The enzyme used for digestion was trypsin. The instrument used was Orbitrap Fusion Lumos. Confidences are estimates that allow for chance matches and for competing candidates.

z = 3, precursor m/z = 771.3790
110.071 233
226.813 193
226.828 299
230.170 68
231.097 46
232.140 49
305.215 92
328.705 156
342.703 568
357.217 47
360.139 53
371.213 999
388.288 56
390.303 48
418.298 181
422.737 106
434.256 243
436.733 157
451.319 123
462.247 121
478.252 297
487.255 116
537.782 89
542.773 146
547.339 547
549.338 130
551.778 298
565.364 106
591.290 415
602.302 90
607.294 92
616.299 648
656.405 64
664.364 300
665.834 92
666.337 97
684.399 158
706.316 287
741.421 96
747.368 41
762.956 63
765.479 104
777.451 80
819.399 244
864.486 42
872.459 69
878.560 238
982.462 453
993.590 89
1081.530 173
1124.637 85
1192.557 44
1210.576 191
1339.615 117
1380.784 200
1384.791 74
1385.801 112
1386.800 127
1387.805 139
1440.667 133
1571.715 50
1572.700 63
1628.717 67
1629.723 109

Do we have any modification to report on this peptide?
Affirmative: a TMTpro tag on the N-terminus.

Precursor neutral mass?
The expression (m/z − 1.00728) × 3 evaluates to 2311.115 Da.

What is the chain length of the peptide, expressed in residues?
17 residues in total.

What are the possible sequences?
(+304.21)-ELHGMTEEVYLDEMVGR (99%)

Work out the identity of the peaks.
b4++ at 371.213 | b8++ at 616.299 | b3++ at 342.703 | b2 at 547.339 | y8 at 982.462 | y5 at 591.290 | b7++ at 551.778 | b6-H2O++ at 478.252 | y6 at 706.316 | y7 at 819.399 | b1 at 434.256 | imm. H at 110.071 | y10 at 1210.576 | y9 at 1081.530 | b3 at 684.399 | b5++ at 436.733 | b7-H2O++ at 542.773 | y12 at 1440.667 | y4 at 462.247 | y11 at 1339.615 | b6++ at 487.255 | y14 M+1 at 1629.723 | b9++ M+1 at 666.337 | b4 at 741.421 | whole tag at 305.215 | b8-H2O++ at 607.294 | b9++ at 665.834 | b5 at 872.459 | y14 at 1628.717 | a3 at 656.405 | internal TEE at 360.139 | y13 at 1571.715 | y2 at 232.140 | internal TE at 231.097 | y10-H2O at 1192.557 | b10++ at 747.368
Probable second peptide in the scan: (+304.21)-LMDLSINK(+304.21)/2 at m/z 771.46, with y1 at 451.319 | b2 at 549.338 | y2 at 565.364 | b3 at 664.364 | y4 at 765.479 | b4 at 777.451 | y5 at 878.560 | y6 at 993.590